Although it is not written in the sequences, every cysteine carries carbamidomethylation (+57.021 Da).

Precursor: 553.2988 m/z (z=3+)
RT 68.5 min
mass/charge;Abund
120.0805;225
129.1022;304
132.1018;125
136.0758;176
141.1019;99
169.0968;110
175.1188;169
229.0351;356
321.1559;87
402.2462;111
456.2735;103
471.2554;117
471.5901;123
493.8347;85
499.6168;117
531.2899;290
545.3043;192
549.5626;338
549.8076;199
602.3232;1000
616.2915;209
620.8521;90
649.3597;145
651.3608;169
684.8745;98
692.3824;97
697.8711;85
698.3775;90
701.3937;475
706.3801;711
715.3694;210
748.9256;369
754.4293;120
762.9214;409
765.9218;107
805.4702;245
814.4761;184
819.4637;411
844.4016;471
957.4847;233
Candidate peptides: {"KVTDDGVELVAENLR": "99%"}
Modifications: none; Monoisotopic mass: 1656.8683 Da; Error: +3.8 ppm; Explained intensity: 36%; Backbone bonds with an ion: 8 of 14; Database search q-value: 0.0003; Protein match: F-box/LRR-repeat protein 16 (FBXL16, Q8N461); Position in protein: 332-346; Organism: Homo sapiens; Order not shown by the fragments: K1-G6, N13-L14
Fragment ions: y(1) at 175.1188, y(3) at 402.2462, y(4) at 531.2899, y(5) at 602.3232, b(6) at 616.2915, y(6) at 701.3937, b(7) at 715.3694, y(7) at 814.4761, b(8) at 844.4016, b(9) at 957.4847

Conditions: Organism: Homo sapiens. Recorded for this sample: material: frontal cortex; clinical group: Alzheimer's disease. Digestion protease: Lys-N. Setup: Orbitrap Eclipse, HCD.